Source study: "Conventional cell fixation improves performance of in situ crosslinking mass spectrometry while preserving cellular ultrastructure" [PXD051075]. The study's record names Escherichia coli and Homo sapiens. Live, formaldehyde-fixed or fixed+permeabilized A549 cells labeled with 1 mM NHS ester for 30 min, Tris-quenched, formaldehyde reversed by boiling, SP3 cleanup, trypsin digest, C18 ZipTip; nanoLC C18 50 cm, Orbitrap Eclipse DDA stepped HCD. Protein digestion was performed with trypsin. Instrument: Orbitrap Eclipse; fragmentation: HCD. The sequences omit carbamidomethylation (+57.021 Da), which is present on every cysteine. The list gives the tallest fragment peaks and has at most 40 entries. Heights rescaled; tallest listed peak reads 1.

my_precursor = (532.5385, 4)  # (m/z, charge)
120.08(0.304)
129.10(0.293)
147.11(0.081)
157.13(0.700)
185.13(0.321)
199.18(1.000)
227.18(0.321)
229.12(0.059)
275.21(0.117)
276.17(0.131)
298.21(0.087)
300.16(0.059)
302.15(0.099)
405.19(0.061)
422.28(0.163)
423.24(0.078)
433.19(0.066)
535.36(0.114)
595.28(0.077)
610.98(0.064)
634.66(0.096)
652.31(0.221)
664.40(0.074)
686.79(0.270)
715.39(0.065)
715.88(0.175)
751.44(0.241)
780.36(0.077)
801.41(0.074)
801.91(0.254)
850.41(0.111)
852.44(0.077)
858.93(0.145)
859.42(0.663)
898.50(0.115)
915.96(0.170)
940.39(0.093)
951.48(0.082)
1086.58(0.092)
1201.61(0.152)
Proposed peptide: IIALDGDTKNSTFSEIFKK [99%]
Elemental formula: C96H155N23O31
Error: -0.5 ppm
Explained intensity: 63%
Protein: Transketolase (TKT, P29401)
Location: 335-353
Species: Homo sapiens
Assignments: 147.11 (y1) | 275.21 (y2) | 422.28 (y3) | 535.36 (y4) | 664.40 (y5) | 751.44 (y6) | 898.50 (y7) | 1086.58 (y9) | 715.39 (y12++) | 801.41 (y14++) | 858.93 (y15++) | 227.18 (b2) | 298.21 (b3) | 129.10 (y1-H2O) | 850.41 (y15-NH3++) | 199.18 (a2) | 157.13 (int IA-CO) | 185.13 (int IA) | 229.12 (int LD) | 276.17 (int FK) | 300.16 (int ALD) | 120.08 (F immonium)